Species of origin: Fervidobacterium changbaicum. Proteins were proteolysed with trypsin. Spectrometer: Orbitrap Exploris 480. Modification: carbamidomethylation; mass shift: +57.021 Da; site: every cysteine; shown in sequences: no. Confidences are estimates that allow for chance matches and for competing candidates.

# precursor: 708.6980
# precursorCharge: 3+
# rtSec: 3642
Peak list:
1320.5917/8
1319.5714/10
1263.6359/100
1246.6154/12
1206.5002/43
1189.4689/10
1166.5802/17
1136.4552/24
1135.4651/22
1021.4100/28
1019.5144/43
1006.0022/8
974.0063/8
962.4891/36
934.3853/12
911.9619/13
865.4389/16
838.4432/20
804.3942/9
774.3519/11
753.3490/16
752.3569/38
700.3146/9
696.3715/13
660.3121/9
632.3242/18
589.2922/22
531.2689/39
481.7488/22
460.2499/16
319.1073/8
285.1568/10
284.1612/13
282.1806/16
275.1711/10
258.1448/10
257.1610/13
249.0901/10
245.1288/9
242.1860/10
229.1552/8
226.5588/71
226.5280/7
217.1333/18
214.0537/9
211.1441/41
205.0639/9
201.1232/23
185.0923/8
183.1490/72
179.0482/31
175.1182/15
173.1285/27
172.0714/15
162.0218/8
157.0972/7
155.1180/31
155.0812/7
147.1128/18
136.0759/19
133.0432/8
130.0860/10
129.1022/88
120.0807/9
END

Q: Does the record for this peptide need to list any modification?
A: Affirmative: oxidation on M4.

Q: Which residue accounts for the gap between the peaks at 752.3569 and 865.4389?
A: Observed difference: 113.0820. Matching residue: leucine or isoleucine (L/I). Residue mass: 113.0841.

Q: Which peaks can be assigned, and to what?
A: {"120.0807": "F immonium", "129.1022": "y1-H2O+", "130.0860": "y1-NH3+", "136.0759": "Y immonium", "147.1128": "y1+", "155.0812": "internal GP", "172.0714": "internal GN", "173.1285": "a2+", "183.1490": "internal PL-CO", "201.1232": "b2+", "205.0639": "internal M[Oxidation]G", "211.1441": "internal PL", "217.1333": "internal PF-CO", "242.1860": "internal LK", "245.1288": "internal PF", "249.0901": "internal TM[Oxidation]", "257.1610": "y2-H2O+", "258.1448": "y2-NH3+", "275.1711": "y2+", "284.1612": "b3-H2O+", "285.1568": "internal GNL", "319.1073": "internal M[Oxidation]GN", "460.2499": "y4+", "481.7488": "y8++", "589.2922": "y5+", "632.3242": "y11++", "696.3715": "y12++", "752.3569": "y6+", "838.4432": "y15++", "865.4389": "y7+", "911.9619": "y16++", "962.4891": "y8+", "974.0063": "y18-CH4SO++", "1006.0022": "y18++", "1019.5144": "y9+", "1166.5802": "y10+", "1246.6154": "y11-NH3+", "1263.6359": "y11+"}

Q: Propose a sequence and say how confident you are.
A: LSTM[Oxidation]GNLKPFGPLYENAQK
Estimated probability: 0.90
Close rivals: LSTM[Oxidation]GNLKPFGPIYENAQK (confidence 0.10)
Mass alone cannot separate the I and L versions.